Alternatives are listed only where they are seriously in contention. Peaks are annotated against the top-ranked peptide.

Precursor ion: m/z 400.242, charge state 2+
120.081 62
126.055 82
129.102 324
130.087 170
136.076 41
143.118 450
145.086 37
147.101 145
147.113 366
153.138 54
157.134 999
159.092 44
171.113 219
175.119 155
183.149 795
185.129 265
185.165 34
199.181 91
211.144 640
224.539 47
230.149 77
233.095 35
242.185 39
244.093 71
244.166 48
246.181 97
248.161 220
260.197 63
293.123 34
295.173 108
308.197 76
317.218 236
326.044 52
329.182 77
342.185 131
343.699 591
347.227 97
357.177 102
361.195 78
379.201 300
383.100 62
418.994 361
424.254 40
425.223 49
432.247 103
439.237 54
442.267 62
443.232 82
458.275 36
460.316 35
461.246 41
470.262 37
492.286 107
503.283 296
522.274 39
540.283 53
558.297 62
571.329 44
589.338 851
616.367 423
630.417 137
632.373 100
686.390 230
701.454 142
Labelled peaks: 147.113 [y1 +K], 248.161 [y2 +T], 379.201 [y3 +M], 492.286 [y4 +L], 589.338 [y5 +P], 295.173 [y5^2+], 686.390 [y6 +P], 343.699 [y6^2+], 211.144 [b2 +LP], 308.197 [b3 +P], 129.102 [y1-H2O], 130.087 [y1-NH3], 230.149 [y2-H2O], 361.195 [y3-H2O], 571.329 [y5-H2O], 183.149 [a2], 233.095 [internal MT], 342.185 [internal PLM], 439.237 [internal PPLM], 443.232 [internal PLMT], 540.283 [internal PPLMT]
Putative peptide: LPPLMTK [very high]
Modified residues: none
Molecular formula: C37H66N8O9S
Explained intensity: 48%
From protein: Importin subunit alpha (CHLRE_02g094350v5, A0A2K3E1G3)
Species: Chlamydomonas reinhardtii
Observed mass: 798.469 Da
Order taken from the database: none

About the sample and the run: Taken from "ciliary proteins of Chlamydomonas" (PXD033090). Source organism: Chlamydomonas reinhardtii. Recorded for this sample: strain: 21gr (CC-1690, mt+); genotype: wild type; material: cilia. Proteolytic enzyme: trypsin. Spectra from Q Exactive HF, fragmentation method HCD.